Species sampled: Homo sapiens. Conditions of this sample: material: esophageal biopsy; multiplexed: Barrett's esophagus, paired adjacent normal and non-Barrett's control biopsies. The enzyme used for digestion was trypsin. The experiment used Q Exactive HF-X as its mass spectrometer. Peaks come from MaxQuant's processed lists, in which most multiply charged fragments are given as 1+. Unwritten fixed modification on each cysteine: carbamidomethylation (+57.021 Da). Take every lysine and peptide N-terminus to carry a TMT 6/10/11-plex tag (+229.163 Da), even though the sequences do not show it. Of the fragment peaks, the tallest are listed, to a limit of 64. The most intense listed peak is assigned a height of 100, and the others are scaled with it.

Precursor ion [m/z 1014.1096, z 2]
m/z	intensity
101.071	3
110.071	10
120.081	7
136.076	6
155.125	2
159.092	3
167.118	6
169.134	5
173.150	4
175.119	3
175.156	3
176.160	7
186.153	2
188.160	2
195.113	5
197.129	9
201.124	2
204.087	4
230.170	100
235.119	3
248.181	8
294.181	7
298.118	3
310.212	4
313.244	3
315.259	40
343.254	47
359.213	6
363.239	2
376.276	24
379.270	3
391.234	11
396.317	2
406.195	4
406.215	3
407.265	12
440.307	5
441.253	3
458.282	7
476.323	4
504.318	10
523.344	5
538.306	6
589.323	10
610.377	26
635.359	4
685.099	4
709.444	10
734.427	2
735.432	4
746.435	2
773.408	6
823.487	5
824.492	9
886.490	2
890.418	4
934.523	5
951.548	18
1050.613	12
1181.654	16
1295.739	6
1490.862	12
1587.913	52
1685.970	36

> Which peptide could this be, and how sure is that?
IPPPVIMVQNVSFK
Confidence: 0.99

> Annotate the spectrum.
101.07 Imm-Q, 120.08 Imm-F, 167.12 int PP-28, 169.13 int PV-28, 195.11 int PP, 197.13 int PV, 230.17 whole tag, 294.18 int PPV, 310.21 int PVI, 315.26 a1, 343.25 b1, 376.28 y1, 391.23 int PPPV, 407.27 int PPVI, 440.31 b2, 441.25 int PVIM, 504.32 int PPPVI, 523.34 y2, 538.31 int PPVIM, 610.38 y3, 635.36 int PPPVIM, 709.44 y4, 823.49 y5, 934.52 y6-17, 951.55 y6, 1050.61 y7, 1181.65 y8, 1490.86 y11, 1587.91 y12

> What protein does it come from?
ATP-binding cassette sub-family F member 2 (ABCF2, Q9UG63), residues 391 to 404.

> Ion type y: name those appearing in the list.
y1, y2, y3, y4, y5, y6, y7, y8, y11 and y12.

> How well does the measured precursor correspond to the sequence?
The theoretical value, m/z 1014.1100, yields a relative error of -0.4 ppm.